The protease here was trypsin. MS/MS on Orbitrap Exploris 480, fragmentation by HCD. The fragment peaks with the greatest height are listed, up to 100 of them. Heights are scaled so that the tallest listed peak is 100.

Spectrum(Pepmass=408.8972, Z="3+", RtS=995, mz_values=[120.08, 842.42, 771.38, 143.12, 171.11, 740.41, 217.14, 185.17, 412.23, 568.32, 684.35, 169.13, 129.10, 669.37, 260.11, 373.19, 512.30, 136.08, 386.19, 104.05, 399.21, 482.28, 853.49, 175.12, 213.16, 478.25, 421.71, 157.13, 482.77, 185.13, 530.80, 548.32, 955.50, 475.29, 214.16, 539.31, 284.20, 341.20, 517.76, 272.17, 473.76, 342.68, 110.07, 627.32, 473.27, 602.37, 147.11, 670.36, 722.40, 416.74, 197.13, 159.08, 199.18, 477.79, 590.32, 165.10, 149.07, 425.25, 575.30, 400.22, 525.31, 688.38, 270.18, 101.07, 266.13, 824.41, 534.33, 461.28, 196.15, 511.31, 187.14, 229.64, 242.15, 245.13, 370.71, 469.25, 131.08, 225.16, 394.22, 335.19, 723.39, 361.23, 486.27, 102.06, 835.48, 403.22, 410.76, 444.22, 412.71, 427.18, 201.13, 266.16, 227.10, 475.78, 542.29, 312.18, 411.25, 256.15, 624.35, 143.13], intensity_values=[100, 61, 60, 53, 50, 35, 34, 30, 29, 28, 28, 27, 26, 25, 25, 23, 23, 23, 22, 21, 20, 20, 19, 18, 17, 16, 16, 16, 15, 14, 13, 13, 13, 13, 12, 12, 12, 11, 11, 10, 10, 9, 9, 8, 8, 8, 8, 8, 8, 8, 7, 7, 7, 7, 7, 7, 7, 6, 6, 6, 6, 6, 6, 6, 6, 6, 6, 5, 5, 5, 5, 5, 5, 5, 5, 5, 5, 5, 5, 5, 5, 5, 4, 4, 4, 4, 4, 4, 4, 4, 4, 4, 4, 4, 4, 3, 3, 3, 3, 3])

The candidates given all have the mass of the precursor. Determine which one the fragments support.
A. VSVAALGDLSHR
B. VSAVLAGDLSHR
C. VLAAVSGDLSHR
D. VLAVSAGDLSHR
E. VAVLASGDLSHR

Option E. How many b and y ions match? 7 for A, 7 for B, 11 for C, 11 for D and 15 for E.

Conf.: 99%
Fragment ions: y1 +R at 175.12 | y2 +H at 312.18 | y3 +S at 399.21 | y4 +L at 512.30 | y5 +D at 627.32 | y6 +G at 684.35 | y6(2+) at 342.68 | y7 +S at 771.38 | y7(2+) at 386.19 | y8 +A at 842.42 | y8(2+) at 421.71 | y9 +L at 955.50 | y9(2+) at 478.25 | b2 +VA at 171.11 | b3 +V at 270.18 | y8-H2O at 824.41 | y8-H2O(2+) at 412.71 | y9-H2O(2+) at 469.25 | a2 at 143.12 | precursor-NH3(3+) at 403.22 | immonium H at 110.07